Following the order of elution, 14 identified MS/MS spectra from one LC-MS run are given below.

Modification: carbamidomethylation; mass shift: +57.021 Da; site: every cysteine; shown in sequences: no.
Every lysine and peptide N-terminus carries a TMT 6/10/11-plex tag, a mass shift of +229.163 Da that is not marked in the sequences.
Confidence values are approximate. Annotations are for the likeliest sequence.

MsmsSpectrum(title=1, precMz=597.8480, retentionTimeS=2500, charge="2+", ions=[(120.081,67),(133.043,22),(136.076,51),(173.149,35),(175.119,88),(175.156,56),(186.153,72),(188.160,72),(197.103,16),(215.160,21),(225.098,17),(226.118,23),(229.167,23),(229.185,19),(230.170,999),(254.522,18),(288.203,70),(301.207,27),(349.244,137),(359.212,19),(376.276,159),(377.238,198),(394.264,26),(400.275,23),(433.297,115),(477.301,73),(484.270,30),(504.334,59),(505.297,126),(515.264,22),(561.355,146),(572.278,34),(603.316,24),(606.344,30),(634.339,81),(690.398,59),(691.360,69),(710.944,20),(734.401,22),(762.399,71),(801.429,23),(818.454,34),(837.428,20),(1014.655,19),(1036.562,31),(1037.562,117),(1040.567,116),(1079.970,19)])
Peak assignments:
- Imm-F, 120.081
- intact tag, 230.170
- a1, 349.244
- y1, 376.276
- b1, 377.238
- y2, 433.297
- a2, 477.301
- y3, 504.334
- b2, 505.297
- y4, 561.355
- a3, 606.344
- b3, 634.339
- y5, 690.398
- b4, 691.360
- a5, 734.401
- b5, 762.399
- y6-NH3, 801.429
- y6, 818.454
Proposed peptides:
1. FQEGAGK [0.99]
Monoisotopic mass: 1193.6810 Da; Source protein: Peroxisomal carnitine O-octanoyltransferase (Crot, Q9DC50)

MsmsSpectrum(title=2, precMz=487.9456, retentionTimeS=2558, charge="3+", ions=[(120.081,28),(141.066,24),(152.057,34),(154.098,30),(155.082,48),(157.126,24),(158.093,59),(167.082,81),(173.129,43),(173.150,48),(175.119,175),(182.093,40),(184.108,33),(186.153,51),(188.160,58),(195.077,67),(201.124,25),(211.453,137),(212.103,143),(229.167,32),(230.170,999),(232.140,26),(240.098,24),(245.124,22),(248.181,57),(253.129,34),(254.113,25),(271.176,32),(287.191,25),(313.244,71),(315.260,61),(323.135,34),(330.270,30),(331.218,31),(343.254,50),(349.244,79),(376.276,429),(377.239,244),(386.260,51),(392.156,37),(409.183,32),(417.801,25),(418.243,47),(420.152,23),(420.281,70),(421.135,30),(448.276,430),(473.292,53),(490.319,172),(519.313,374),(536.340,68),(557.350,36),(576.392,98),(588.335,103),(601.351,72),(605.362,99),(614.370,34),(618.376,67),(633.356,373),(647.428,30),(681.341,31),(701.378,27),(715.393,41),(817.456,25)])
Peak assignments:
- Imm-F, 120.081
- internal NP-CO, 184.108
- internal NP, 212.103
- intact tag, 230.170
- a1, 349.244
- y1, 376.276
- b1, 377.239
- a2, 420.281
- b2, 448.276
- y2-NH3, 473.292
- y2, 490.319
- b3, 519.313
- y3-NH3, 601.351
- a4, 605.362
- y3, 618.376
- b4, 633.356
- y4-NH3, 715.393
Proposed peptides:
1. FAANPNQNK [0.99]
Monoisotopic mass: 1460.8142 Da; Source protein: ELAV-like protein 1 (Elavl1, P70372)

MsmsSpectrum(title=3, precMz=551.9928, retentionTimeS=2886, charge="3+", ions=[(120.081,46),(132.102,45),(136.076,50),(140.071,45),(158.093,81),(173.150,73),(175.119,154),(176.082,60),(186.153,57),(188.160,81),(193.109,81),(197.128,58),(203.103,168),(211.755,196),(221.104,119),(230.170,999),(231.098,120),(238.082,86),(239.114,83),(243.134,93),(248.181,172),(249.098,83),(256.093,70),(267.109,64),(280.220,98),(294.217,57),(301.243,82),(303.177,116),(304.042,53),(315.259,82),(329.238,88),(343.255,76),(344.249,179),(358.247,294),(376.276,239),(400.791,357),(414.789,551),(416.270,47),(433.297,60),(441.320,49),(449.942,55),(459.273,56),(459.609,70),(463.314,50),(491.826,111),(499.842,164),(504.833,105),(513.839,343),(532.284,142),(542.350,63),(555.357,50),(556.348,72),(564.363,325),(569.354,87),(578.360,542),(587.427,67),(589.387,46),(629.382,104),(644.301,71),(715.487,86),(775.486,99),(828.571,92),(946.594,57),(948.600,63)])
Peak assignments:
- y1, 132.102
- intact tag, 230.170
- y2-H2O, 243.134
- b1^2+, 294.217
- b2^2+, 358.247
- b3^2+, 414.789
- b4^2+, 463.314
- b5-H2O^2+, 504.833
- b5^2+, 513.839
- b6-H2O^2+, 569.354
- b6^2+, 578.360
- b1, 587.427
- b2, 715.487
- b3, 828.571
Proposed peptides:
1. KQLPTEHTEL [0.95]
Monoisotopic mass: 1652.9503 Da; Source protein: Carboxylesterase 1E (Ces1e, Q64176)

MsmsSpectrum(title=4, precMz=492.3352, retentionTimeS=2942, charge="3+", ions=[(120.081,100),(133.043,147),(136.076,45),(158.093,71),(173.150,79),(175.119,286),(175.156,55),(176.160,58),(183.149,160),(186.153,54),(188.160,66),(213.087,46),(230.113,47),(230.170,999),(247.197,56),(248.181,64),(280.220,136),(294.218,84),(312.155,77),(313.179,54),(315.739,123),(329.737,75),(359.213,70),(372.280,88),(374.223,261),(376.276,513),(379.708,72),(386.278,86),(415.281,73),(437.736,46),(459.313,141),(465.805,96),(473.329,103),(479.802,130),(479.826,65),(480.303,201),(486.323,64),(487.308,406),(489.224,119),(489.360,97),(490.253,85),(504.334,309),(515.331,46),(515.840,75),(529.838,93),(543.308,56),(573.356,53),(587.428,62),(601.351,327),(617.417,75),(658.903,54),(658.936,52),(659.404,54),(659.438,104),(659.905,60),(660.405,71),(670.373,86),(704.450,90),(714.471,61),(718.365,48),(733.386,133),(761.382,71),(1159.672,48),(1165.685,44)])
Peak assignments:
- intact tag, 230.170
- b1^2+, 294.218
- b2^2+, 329.737
- y1, 376.276
- b3^2+, 386.278
- y2, 489.360
- b1, 587.428
- y3, 617.417
- y4, 704.450
Proposed peptides:
1. KALSQLK [0.90]
Monoisotopic mass: 1473.9851 Da; Source protein: Glycerate kinase (Glyctk, Q8QZY2)

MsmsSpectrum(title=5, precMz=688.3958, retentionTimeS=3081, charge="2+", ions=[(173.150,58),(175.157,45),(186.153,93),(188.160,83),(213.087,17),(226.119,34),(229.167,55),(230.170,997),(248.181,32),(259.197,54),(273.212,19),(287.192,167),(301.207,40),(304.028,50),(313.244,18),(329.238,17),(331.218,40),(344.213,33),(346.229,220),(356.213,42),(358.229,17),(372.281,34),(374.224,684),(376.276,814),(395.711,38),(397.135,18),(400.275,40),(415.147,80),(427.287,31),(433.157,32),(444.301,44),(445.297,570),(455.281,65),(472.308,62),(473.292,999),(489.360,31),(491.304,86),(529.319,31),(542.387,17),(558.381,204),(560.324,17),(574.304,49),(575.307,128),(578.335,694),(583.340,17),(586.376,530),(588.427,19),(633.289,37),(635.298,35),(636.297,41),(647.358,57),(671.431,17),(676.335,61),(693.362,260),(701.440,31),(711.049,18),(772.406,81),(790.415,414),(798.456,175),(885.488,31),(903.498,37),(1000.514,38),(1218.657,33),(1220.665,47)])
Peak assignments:
- internal PD, 213.087
- intact tag, 230.170
- y1, 376.276
- y5^2+, 395.711
- internal PDSD, 415.147
- y2-H2O, 473.292
- y2, 491.304
- y3-H2O, 560.324
- y3, 578.335
- y4-NH3, 676.335
- y4, 693.362
- y5-H2O, 772.406
- y5, 790.415
- y6, 903.498
Proposed peptides:
1. RSLPDSDK [0.90]
Monoisotopic mass: 1374.7873 Da; Source protein: Caspase recruitment domain-containing protein 11 (Card11, Q8CIS0)

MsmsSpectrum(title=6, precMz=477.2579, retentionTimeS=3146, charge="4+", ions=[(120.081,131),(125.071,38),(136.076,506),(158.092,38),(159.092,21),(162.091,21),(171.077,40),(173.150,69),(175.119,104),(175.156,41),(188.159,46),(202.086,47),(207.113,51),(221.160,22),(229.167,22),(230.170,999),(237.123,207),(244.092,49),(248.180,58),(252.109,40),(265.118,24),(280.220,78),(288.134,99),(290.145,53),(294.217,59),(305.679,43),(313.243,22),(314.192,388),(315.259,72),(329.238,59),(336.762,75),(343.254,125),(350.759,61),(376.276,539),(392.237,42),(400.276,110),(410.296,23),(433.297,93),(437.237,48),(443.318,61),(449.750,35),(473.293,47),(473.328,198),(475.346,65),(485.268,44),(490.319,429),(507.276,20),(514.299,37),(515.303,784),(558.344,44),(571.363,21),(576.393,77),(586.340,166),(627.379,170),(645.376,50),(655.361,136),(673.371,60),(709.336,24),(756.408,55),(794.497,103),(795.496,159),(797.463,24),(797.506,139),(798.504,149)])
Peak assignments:
- Imm-Y, 136.076
- intact tag, 230.170
- internal TY-CO, 237.123
- internal GDA, 244.092
- internal HN, 252.109
- internal TY, 265.118
- y3-NH3^2+, 305.679
- y3^2+, 314.192
- a1, 315.259
- b1, 343.254
- y1, 376.276
- y5^2+, 392.237
- b2, 400.276
- y6^2+, 449.750
- y2-NH3, 473.293
- y7^2+, 485.268
- y2, 490.319
- b3, 515.303
- a4, 558.344
- b4, 586.340
- y3, 627.379
- a5, 645.376
- b5-H2O, 655.361
- b5, 673.371
- b6-H2O, 756.408
Proposed peptides:
1. LGDASTYADGVHNK [0.99]
Monoisotopic mass: 1904.9998 Da; Source protein: Apolipoprotein A-IV (Apoa4, P06728)

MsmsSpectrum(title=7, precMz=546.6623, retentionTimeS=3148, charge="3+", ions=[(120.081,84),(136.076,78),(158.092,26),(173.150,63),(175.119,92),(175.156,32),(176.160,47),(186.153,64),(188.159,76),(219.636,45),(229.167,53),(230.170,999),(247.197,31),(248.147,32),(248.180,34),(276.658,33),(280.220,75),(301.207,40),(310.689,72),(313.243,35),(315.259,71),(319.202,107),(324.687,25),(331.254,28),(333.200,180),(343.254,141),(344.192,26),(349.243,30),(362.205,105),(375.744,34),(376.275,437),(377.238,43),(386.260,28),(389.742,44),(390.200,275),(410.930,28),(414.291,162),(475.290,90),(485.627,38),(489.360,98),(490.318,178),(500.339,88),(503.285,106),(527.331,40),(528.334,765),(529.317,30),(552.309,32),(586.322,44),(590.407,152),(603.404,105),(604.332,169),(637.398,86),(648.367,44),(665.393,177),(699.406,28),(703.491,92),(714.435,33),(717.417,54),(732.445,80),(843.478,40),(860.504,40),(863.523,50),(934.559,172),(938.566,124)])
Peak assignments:
- intact tag, 230.170
- a1, 315.259
- b4-NH3^2+, 324.687
- b4^2+, 333.200
- b1, 343.254
- y1, 376.275
- b5^2+, 389.742
- b2, 414.291
- y2, 490.318
- a3, 500.339
- b3, 528.334
- y3, 603.404
- y8-NH3^2+, 604.332
- a4, 637.398
- y9^2+, 648.367
- b4, 665.393
- y4-H2O, 714.435
- y4, 732.445
- y5-NH3, 843.478
- y5, 860.504
Proposed peptides:
1. IANHLQELNK [0.99]
Monoisotopic mass: 1636.9666 Da; Source protein: BAG family molecular chaperone regulator 1 (Bag1, Q60739)

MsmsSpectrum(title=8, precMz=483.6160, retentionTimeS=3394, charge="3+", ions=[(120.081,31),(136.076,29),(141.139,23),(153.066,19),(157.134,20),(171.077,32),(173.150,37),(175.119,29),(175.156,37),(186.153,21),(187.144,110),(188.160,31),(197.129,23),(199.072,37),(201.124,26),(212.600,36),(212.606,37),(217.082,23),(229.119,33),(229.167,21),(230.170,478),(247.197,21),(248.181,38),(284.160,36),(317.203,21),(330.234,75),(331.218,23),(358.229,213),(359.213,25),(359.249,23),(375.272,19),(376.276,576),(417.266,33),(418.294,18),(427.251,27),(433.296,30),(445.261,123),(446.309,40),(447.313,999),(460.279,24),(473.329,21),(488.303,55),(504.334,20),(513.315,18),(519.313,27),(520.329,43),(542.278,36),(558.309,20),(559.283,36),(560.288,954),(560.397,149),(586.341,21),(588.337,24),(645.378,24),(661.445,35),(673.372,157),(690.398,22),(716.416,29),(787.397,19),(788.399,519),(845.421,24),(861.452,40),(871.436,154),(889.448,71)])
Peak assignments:
- internal DT-H2O, 199.072
- internal DL-CO, 201.124
- internal DT, 217.082
- internal DL, 229.119
- intact tag, 230.170
- a1, 330.234
- b1, 358.229
- y1-NH3, 359.249
- y1, 376.276
- a2, 417.266
- b2-H2O, 427.251
- b2, 445.261
- y2, 447.313
- b3-H2O, 542.278
- b3, 560.288
- y3, 560.397
- a4, 645.378
- y4, 661.445
- b4, 673.372
- b5, 788.399
- a6, 861.452
- b6-H2O, 871.436
- b6, 889.448
Proposed peptides:
1. QSDLDTLAK [0.99]
Monoisotopic mass: 1447.8288 Da; Source protein: Ornithine transcarbamylase, mitochondrial (Otc, P11725)

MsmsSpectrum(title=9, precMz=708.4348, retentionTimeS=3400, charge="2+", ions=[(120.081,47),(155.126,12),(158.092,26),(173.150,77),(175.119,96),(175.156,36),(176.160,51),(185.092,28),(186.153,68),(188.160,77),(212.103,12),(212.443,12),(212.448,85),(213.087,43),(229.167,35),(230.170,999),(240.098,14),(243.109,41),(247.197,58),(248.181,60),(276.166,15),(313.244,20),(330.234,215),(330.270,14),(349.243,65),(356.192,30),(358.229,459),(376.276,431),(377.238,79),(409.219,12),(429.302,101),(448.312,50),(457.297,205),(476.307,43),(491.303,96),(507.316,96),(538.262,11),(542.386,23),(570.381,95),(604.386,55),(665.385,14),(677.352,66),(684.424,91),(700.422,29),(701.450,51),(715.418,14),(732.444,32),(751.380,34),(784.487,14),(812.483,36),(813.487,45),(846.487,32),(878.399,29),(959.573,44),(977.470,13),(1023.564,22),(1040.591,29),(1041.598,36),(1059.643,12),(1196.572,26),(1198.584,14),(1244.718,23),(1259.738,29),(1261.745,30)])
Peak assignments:
- intact tag, 230.170
- internal NQ, 243.109
- a1, 330.234
- internal LNQ, 356.192
- b1, 358.229
- y1, 376.276
- a2, 429.302
- b2, 457.297
- y2, 491.303
- a3, 542.386
- b3, 570.381
- y3, 604.386
- b4, 684.424
- y4-NH3, 715.418
- y4, 732.444
- a5, 784.487
- b5, 812.483
- y5, 846.487
- y6, 959.573
- b7-NH3, 1023.564
- b7, 1040.591
- b7 isotope, 1041.598
Proposed peptides:
1. QVLNQIDK [0.99]
Monoisotopic mass: 1414.8550 Da; Source protein: Alpha-2-HS-glycoprotein (Ahsg, P29699)

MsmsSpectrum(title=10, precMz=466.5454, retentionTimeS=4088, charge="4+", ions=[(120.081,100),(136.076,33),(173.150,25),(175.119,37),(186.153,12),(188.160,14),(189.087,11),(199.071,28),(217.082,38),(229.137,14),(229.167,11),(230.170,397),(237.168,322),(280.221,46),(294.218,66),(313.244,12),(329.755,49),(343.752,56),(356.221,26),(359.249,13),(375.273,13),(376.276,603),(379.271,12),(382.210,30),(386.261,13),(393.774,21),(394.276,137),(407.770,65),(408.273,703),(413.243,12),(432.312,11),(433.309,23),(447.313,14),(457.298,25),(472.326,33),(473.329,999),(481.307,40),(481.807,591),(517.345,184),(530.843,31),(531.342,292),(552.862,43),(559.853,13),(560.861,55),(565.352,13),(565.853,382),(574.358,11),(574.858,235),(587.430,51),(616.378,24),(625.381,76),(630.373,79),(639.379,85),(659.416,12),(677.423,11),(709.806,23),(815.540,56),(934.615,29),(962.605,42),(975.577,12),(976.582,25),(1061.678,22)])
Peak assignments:
- Imm-F, 120.081
- internal SE-CO, 189.087
- internal SE-H2O, 199.071
- internal SE, 217.082
- intact tag, 230.170
- y2^2+, 237.168
- b1^2+, 294.218
- b2^2+, 343.752
- y1-NH3, 359.249
- y1, 376.276
- b3^2+, 408.273
- y2, 473.329
- b4^2+, 481.807
- b5^2+, 531.342
- b6-H2O^2+, 565.853
- b6^2+, 574.858
- b1, 587.430
- b7-H2O^2+, 630.373
- b7^2+, 639.379
- b3, 815.540
- a4, 934.615
- b4, 962.605
- b5, 1061.678
Proposed peptides:
1. KVEFVSELPK [0.99]
Monoisotopic mass: 1862.1486 Da; Source protein: Acyl-coenzyme A synthetase ACSM1, mitochondrial (Acsm1, Q91VA0)

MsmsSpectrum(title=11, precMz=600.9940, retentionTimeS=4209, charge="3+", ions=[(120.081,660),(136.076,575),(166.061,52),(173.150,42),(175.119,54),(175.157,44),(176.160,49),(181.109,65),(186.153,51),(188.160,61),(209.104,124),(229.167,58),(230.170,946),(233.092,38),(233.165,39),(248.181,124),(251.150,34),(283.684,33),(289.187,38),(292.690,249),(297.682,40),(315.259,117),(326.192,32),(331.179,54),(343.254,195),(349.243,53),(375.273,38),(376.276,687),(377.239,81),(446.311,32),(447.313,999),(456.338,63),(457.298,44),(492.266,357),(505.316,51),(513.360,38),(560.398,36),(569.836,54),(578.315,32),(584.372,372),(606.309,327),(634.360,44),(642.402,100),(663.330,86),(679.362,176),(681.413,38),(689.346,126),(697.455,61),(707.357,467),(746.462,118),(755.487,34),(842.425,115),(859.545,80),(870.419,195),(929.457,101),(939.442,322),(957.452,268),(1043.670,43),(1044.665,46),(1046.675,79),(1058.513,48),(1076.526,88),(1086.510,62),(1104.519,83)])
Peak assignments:
- Imm-F, 120.081
- Imm-Y, 136.076
- internal HA-CO, 181.109
- internal HA, 209.104
- intact tag, 230.170
- internal IH, 251.150
- y3^2+, 292.690
- a1, 349.243
- y1, 376.276
- b1, 377.239
- y2, 447.313
- b2, 492.266
- a3, 578.315
- y3, 584.372
- b3, 606.309
- a4, 679.362
- b4-H2O, 689.346
- y4, 697.455
- b4, 707.357
- a5, 842.425
- b5, 870.419
- a6, 929.457
- b6-H2O, 939.442
- b6, 957.452
- a7, 1076.526
- b7-H2O, 1086.510
- b7, 1104.519
Proposed peptides:
1. FDNTYSFIHAK [0.99]
Monoisotopic mass: 1799.9612 Da; Source protein: SEC14-like protein 2 (Sec14l2, Q99J08)

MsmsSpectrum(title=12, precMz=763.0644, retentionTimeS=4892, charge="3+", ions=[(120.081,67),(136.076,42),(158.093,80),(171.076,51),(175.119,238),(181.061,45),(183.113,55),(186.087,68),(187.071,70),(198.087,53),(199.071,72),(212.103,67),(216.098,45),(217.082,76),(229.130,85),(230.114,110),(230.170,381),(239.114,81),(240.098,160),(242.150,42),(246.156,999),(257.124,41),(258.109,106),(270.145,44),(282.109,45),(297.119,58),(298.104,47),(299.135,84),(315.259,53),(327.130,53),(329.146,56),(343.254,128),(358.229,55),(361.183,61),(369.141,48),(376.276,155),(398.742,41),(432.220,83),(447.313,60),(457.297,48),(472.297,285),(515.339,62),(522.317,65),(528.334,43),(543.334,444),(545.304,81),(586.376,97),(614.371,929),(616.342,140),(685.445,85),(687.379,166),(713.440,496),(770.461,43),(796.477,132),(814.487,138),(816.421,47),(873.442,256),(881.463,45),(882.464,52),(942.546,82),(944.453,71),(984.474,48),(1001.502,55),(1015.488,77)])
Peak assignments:
- y1-NH3, 158.093
- y1, 175.119
- internal QG, 186.087
- internal GE, 187.071
- internal QS-H2O, 198.087
- internal SE-H2O, 199.071
- internal TQ-H2O, 212.103
- internal QS, 216.098
- internal SE, 217.082
- y2-NH3, 229.130
- internal TQ, 230.114
- intact tag, 230.170
- internal EQ-H2O, 240.098
- internal AAV, 242.150
- y2, 246.156
- internal QQ, 257.124
- internal EQ, 258.109
- a1, 315.259
- internal GEAA, 329.146
- b1, 343.254
- y3, 361.183
- y4, 432.220
- b2, 472.297
- a3, 515.339
- b3, 543.334
- y5, 545.304
- a4, 586.376
- b4, 614.371
- y6, 616.342
- a5, 685.445
- y7, 687.379
- b5, 713.440
- b6-H2O, 796.477
- b6, 814.487
- y8, 816.421
- y9, 873.442
- b7, 942.546
- y10-NH3, 984.474
- y10, 1001.502
Proposed peptides:
1. LEAAVTQSEQQGEAALADAR [0.99]
Monoisotopic mass: 2286.1655 Da

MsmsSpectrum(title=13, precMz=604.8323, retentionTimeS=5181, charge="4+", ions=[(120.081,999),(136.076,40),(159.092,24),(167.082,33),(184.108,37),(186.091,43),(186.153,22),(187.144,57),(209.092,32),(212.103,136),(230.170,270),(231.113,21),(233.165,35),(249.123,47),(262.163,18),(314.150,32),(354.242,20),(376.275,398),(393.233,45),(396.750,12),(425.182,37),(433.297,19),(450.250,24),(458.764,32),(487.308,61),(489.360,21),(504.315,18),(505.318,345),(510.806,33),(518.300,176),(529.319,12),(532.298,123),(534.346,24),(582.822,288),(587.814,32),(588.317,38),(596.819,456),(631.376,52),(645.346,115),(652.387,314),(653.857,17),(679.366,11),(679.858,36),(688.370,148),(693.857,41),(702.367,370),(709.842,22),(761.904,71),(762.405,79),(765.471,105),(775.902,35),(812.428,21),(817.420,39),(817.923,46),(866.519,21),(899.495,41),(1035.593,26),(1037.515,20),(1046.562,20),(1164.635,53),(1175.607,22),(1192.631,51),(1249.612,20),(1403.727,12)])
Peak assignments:
- Imm-F, 120.081
- Imm-Y, 136.076
- internal PN-CO, 184.108
- internal PN, 212.103
- intact tag, 230.170
- internal FT-H2O, 231.113
- internal FT, 249.123
- y1, 376.275
- b1, 393.233
- b7-NH3^2+, 450.250
- b7^2+, 458.764
- y2-H2O, 487.308
- y2, 505.318
- b8^2+, 532.298
- b9-H2O^2+, 587.814
- b9-H2O^2+ isotope, 588.317
- b9^2+, 596.819
- b3-NH3, 631.376
- b10^2+, 645.346
- y3, 652.387
- b11-NH3^2+, 693.857
- b11^2+, 702.367
- y4, 765.471
- b12^2+, 775.902
- b13-H2O^2+, 817.420
- b13-H2O^2+ isotope, 817.923
- y5, 866.519
- b7-NH3, 899.495
- b8-NH3, 1046.562
- a9, 1164.635
- b9-NH3, 1175.607
- b9, 1192.631
- b11, 1403.727
Proposed peptides:
1. YVRPGGGFEPNFTLFEK [0.99]
Monoisotopic mass: 2415.2993 Da; Source protein: Glutathione peroxidase 1 (Gpx1, P11352)

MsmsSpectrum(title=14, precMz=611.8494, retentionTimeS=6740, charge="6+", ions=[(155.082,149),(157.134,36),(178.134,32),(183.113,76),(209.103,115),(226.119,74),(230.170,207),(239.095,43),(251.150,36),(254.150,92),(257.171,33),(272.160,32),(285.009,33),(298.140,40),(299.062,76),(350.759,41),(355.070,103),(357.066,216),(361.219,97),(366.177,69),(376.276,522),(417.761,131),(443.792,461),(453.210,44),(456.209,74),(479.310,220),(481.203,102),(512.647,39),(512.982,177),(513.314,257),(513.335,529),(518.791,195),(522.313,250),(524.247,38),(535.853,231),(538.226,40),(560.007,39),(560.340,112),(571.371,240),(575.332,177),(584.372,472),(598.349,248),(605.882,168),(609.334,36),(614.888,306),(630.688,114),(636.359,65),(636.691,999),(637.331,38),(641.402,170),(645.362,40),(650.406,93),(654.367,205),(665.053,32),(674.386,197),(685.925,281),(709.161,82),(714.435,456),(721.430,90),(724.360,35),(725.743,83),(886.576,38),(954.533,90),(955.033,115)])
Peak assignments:
- internal PG, 155.082
- internal HA, 209.103
- internal PGA, 226.119
- intact tag, 230.170
- internal HL, 251.150
- internal LAS-H2O, 254.150
- y2^2+, 257.171
- internal LAS, 272.160
- b2^2+, 350.759
- y4^2+, 361.219
- internal HLD, 366.177
- y1, 376.276
- y5^2+, 417.761
- b4^2+, 443.792
- internal SDLH, 453.210
- b5^2+, 479.310
- internal HLDD, 481.203
- y2, 513.335
- y7^2+, 518.791
- b12^3+, 522.313
- b6^2+, 535.853
- b13^3+, 560.007
- b7^2+, 571.371
- y8^2+, 575.332
- y3, 584.372
- b14^3+, 598.349
- b8-H2O^2+, 605.882
- b8^2+, 614.888
- b15^3+, 636.691
- b9-H2O^2+, 641.402
- y10-H2O^2+, 645.362
- b9^2+, 650.406
- y10^2+, 654.367
- b16^3+, 674.386
- b10^2+, 685.925
- b11^2+, 714.435
- y4, 721.430
- b18^3+, 725.743
- b4, 886.576
- b15^2+, 954.533
- b15^2+ isotope, 955.033
Proposed peptides:
1. KIADALASAAGHLDDLPGALSALSDLHAHK [0.99]
Monoisotopic mass: 3665.0509 Da; Source protein: Alpha-globin (Hbat1, A8DUV1)

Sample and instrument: The sample was prepared from Mus musculus. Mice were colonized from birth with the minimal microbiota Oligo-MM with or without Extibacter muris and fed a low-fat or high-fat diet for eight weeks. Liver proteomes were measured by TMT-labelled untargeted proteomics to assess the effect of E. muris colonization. The sample: material: liver. The proteins were cleaved with trypsin. The instrument in this experiment was Q Exactive HF.